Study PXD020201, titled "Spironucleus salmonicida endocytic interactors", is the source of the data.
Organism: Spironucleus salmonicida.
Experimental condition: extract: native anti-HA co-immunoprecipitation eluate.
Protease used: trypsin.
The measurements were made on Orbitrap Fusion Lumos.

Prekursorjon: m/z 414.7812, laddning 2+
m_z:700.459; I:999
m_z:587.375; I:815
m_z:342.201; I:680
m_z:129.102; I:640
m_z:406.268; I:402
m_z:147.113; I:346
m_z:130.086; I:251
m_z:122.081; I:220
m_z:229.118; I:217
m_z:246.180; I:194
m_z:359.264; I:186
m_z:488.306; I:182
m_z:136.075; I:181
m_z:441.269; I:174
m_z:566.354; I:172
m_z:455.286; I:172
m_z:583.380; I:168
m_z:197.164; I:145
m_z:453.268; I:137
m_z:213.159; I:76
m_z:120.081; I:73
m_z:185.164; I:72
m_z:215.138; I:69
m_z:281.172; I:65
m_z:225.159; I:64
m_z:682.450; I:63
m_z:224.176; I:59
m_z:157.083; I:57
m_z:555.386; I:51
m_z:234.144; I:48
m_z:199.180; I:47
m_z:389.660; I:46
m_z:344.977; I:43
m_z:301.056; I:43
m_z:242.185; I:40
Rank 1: KLVELVK, about even, 50%; alternatively KIVELVK, about even, 50%
The sequence fits with Ile and with Leu.
Precursor neutral mass: 827.548 Da
Fragment annotation, taking the likeliest candidate: 129.102: y1-H2O, 130.086: y1-NH3, 147.113: y1, 185.164: int(LV-CO), 213.159: int(LV), 224.176: b2-H2O, 225.159: b2-NH3, 229.118: int(VE), 242.185: b2, 246.180: y2, 342.201: int(LVE), 359.264: y3, 406.268: prec-NH3²⁺, 441.269: int(VELV), 453.268: b4-NH3, 455.286: int(LVEL), 488.306: y4, 555.386: a5, 566.354: b5-NH3, 583.380: b5, 587.375: y5, 682.450: b6, 700.459: y6